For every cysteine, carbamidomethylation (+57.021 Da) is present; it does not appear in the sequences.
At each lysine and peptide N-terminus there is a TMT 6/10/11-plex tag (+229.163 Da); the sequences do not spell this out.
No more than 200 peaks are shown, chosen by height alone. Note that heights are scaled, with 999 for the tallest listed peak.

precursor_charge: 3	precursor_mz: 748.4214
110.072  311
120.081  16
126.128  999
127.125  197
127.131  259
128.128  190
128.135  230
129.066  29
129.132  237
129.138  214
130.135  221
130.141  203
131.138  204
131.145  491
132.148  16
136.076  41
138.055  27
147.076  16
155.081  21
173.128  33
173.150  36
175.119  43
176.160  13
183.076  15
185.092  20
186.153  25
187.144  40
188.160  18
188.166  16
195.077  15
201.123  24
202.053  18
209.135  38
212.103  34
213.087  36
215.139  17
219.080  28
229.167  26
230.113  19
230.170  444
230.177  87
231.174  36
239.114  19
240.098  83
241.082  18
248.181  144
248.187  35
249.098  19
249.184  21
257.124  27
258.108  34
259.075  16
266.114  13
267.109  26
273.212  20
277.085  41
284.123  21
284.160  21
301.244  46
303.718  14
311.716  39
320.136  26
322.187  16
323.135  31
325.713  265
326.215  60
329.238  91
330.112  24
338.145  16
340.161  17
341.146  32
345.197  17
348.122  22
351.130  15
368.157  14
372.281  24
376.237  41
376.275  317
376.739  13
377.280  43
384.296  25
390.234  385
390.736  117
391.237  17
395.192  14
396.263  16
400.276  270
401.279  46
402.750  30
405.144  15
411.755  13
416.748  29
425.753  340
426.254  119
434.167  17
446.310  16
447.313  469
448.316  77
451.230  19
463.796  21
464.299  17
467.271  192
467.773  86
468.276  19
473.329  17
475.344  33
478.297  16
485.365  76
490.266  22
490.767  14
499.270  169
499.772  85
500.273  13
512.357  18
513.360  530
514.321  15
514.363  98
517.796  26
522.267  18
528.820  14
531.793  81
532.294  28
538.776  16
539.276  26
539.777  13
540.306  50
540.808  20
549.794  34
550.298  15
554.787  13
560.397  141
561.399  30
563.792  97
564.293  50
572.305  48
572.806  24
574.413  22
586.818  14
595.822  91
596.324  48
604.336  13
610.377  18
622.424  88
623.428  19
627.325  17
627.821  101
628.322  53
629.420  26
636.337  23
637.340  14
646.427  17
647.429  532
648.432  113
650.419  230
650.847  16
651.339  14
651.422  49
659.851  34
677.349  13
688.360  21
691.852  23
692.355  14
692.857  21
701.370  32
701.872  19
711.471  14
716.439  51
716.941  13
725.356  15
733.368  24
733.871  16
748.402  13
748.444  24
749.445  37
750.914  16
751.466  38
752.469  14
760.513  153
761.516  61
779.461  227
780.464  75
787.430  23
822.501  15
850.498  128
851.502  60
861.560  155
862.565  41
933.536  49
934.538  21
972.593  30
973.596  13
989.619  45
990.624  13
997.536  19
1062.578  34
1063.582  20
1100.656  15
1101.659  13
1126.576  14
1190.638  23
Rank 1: VAIHEAM[Oxidation]EQQTISIAK, probability 99%
Modified residues: oxidation on M7
Molecular formula: C92[13C]8H169N23[15N]2O30S
Precursor mass error: +1.2 ppm
Backbone bonds with an ion: 15 of 15
Organism: Homo sapiens
Order not fixed by the main ion series: none
Ion assignments: y1 = 376.275 | y2 = 447.313 | y3 = 560.397 | y4 = 647.429 | y5 = 760.513 | y6 = 861.560 | y7 = 989.619 | b1 = 329.238 | b2 = 400.276 | b3 = 513.360 | b4 = 650.419 | b4²⁺ = 325.713 | b5 = 779.461 | b5²⁺ = 390.234 | b6 = 850.498 | b6²⁺ = 425.753 | b7 = 997.536 | b7²⁺ = 499.270 | b8 = 1126.576 | b8²⁺ = 563.792 | b9²⁺ = 627.821 | b10²⁺ = 691.852 | y4-H2O = 629.420 | y7-NH3 = 972.593 | y8-NH3 = 1100.656 | b6-H2O²⁺ = 416.748 | b7-CH4SO = 933.536 | b7-H2O²⁺ = 490.266 | b8-CH4SO = 1062.578 | b8-H2O²⁺ = 554.787 | b9-CH4SO = 1190.638 | b11-H2O²⁺ = 733.368 | a1 = 301.244 | a2 = 372.281 | a3 = 485.365 | a4 = 622.424 | a5 = 751.466 | a6 = 822.501 | internal-IS-CO = 173.128 | internal-TI-CO = 187.144 | internal-IS = 201.123 | internal-QT-H2O = 212.103 | internal-TI = 215.139 | internal-AM[Oxidation] = 219.080 | internal-QT = 230.113 | internal-HE-CO = 239.114 | internal-EQ-H2O = 240.098 | internal-HE-H2O = 249.098 | internal-QQ = 257.124 | internal-EQ = 258.108 | internal-M[Oxidation]E-H2O = 259.075 | internal-HE = 267.109 | internal-M[Oxidation]E = 277.085 | internal-HEA-H2O = 320.136 | internal-AIH = 322.187 | internal-EAM[Oxidation]-H2O = 330.112 | internal-HEA = 338.145 | internal-EAM[Oxidation] = 348.122 | internal-M[Oxidation]EQ = 405.144 | internal-AIHE = 451.230 | H immonium = 110.072 | intact tag = 230.170 | tag reporter = 126.128 | tag reporter = 127.125 | tag reporter = 127.131 | tag reporter = 128.128 | tag reporter = 128.135 | tag reporter = 129.132 | tag reporter = 129.138 | tag reporter = 130.135 | tag reporter = 130.141 | tag reporter = 131.138 | tag reporter = 131.145 | tag reporter+i = 132.148 | intact tag+i = 231.174 | b4²⁺+i = 326.215 | y1+i = 377.280 | b5²⁺+i = 390.736 | b5²⁺+2i = 391.237 | b2+i = 401.279 | b6²⁺+i = 426.254 | y2+i = 448.316 | b7-H2O²⁺+i = 490.767 | b7²⁺+i = 499.772 | b7²⁺+2i = 500.273 | b3+i = 514.363 | y3+i = 561.399 | b8²⁺+i = 564.293 | a4+i = 623.428 | b9²⁺+i = 628.322 | y4+i = 648.432 | b4+i = 651.422 | b10²⁺+i = 692.355 | b10²⁺+2i = 692.857 | b11-H2O²⁺+i = 733.871 | a5+i = 752.469 | y5+i = 761.516 | b5+i = 780.464 | b6+i = 851.502 | y6+i = 862.565 | b7-CH4SO+i = 934.538 | y7-NH3+i = 973.596 | y7+i = 990.624 | b8-CH4SO+i = 1063.582 | y8-NH3+i = 1101.659

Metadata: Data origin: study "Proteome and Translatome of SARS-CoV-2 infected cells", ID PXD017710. Organism: Homo sapiens. Sample conditions: run type: fraction series; material: cells; fraction: 5. Proteins were subjected to digestion with trypsin. Instrument and fragmentation method: Q Exactive HF, HCD.